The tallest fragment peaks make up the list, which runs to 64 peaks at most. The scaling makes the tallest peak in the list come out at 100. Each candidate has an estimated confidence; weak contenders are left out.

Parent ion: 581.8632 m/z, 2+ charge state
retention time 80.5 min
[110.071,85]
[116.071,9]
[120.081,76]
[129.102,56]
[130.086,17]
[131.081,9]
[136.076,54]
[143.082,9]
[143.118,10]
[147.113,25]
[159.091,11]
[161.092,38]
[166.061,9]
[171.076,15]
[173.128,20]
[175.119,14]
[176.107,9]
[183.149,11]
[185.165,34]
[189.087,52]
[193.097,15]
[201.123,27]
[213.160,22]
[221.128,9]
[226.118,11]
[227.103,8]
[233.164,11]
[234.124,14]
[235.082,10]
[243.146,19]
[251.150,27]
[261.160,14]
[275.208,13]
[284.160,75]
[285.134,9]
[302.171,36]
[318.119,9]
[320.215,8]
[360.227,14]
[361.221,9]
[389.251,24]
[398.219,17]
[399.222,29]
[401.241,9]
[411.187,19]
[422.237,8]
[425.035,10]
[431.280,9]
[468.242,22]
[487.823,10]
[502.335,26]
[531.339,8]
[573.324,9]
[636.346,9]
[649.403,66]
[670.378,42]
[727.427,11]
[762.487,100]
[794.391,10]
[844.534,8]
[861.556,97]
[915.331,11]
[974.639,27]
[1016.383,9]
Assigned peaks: 120.081 = immonium F, 129.102 = y_1-H2O, 130.086 = y_1-NH3, 147.113 = y_1, 161.092 = a_2, 171.076 = b_2-H2O, 173.128 = int. SI-CO, 185.165 = int. IV-CO, 189.087 = b_2, 201.123 = int. SI, 213.160 = int. IV, 233.164 = int. LF-CO, 243.146 = int. NK, 261.160 = int. LF, 275.208 = y_2, 284.160 = b_3-H2O, 302.171 = b_3, 360.227 = int. VLF, 389.251 = y_3, 401.241 = b_4, 431.280 = y_7++, 487.823 = y_8++, 502.335 = y_4, 531.339 = y_9++, 649.403 = y_5, 762.487 = y_6, 844.534 = y_7-NH3, 861.556 = y_7, 974.639 = y_8
Candidate: TSIVLFLNKK
Posterior probability: 99%
PTMs: none
Monoisotopic mass: 1161.7121 Da
Mass error: -0.3 ppm
Backbone bonds with an ion: 9 of 9
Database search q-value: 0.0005
Measured neutral mass: 1161.712 Da
Specificity: one end was not made by the enzyme

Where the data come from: Sample species: Bos taurus. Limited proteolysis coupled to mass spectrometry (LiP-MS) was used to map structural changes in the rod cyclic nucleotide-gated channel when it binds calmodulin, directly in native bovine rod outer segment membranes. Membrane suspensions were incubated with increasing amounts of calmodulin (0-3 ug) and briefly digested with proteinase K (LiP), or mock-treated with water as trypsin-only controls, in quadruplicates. For digestion, trypsin was used. Measured on Orbitrap Exploris 480 (HCD).